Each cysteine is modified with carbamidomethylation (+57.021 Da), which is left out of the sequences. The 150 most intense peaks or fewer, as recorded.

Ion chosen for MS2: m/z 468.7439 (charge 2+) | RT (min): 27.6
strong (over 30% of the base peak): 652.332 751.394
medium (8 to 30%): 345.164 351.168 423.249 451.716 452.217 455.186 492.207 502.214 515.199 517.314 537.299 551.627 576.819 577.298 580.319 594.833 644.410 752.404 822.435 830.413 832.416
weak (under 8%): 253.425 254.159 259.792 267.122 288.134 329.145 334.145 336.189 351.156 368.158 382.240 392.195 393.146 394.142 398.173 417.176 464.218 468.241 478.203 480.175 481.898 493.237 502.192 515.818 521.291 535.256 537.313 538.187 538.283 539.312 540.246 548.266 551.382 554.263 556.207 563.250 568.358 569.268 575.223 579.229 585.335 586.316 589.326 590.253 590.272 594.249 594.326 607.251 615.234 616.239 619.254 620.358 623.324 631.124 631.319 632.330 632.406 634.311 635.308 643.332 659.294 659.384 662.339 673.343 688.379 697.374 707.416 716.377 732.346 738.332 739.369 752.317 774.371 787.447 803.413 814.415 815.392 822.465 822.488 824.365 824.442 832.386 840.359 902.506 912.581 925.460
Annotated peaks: 652.33 y5, 751.39 y6, 537.30 y4, 822.44 y7, 492.21 int VDNY, 634.31 y5-H2O, 329.15 int VDN, 635.31 y5-H2O isotope
Possible sequences: {"NAVDNYIK": "90%"}
Modifications: none
Molecular formula: C41H65N11O14
Theoretical neutral mass: 935.4712 Da
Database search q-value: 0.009
Source protein: N-acetylmuramic acid 6-phosphate etherase (murQ, A0A1M5P4X9)
Protein positions: 263-270
Species: Flavobacterium johnsoniae
Stretches of unproven order: N5-K8

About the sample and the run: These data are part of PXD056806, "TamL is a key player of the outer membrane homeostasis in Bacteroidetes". Derived from Flavobacterium johnsoniae. Sample conditions: medium: CYE medium. Enzyme: trypsin. Spectra were acquired on timsTOF Pro.